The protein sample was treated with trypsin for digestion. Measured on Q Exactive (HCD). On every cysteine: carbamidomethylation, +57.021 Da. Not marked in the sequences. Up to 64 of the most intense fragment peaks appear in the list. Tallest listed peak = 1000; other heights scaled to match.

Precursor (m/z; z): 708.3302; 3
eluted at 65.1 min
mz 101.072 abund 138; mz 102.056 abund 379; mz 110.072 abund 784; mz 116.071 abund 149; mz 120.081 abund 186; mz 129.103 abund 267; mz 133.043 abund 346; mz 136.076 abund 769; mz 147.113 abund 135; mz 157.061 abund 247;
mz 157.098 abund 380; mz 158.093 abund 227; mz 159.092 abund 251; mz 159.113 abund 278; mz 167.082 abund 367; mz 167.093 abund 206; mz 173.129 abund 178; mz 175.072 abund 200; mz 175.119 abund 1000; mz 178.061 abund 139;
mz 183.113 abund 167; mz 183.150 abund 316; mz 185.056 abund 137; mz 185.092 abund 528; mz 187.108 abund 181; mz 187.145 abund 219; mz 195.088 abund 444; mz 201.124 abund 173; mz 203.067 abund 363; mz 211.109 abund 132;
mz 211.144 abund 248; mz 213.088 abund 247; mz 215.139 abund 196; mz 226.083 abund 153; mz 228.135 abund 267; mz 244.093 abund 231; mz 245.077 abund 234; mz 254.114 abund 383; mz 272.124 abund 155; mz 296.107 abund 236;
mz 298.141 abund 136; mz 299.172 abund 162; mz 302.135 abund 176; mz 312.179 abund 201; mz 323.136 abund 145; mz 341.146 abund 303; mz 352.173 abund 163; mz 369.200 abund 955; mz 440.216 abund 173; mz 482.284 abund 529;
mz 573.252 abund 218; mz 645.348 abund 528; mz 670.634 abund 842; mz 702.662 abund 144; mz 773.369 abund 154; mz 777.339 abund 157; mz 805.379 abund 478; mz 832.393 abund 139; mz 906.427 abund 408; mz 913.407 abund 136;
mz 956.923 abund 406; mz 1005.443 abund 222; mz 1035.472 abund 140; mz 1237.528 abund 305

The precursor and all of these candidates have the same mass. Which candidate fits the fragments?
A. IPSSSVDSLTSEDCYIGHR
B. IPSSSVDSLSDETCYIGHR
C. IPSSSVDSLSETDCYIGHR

Best fit: B
Totals of matched b and y ions: 12 for A, 14 for B and 12 for C.

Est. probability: 0.99
Ion assignments:
102.056  imm. E
110.072  imm. H
133.043  imm. C(cam)
136.076  imm. Y
157.061  internal-SS-H2O
157.098  internal-PS-CO
158.093  y_1-NH3+
159.113  internal-SV-CO
167.082  internal-PS-H2O
167.093  internal-GH-CO
173.129  internal-SL-CO
175.072  internal-SS
175.119  y_1+
183.113  internal-SL-H2O
183.150  a_2+
185.056  internal-DS-H2O
185.092  internal-PS
187.108  internal-SV
195.088  internal-GH
201.124  internal-SL
203.067  internal-DS
211.144  b_2+
245.077  internal-DE
254.114  internal-PSS-H2O
272.124  internal-PSS
302.135  internal-SVD
312.179  y_2+
352.173  y_3-NH3+
369.200  y_3+
482.284  y_4+
573.252  internal-PSSSVD
645.348  y_5+
670.634  y_18+++
773.369  b_8+
805.379  y_6+
906.427  y_7+
913.407  y_16++
956.923  y_17++
1005.443  y_18++
1035.472  y_8+
1237.528  y_10+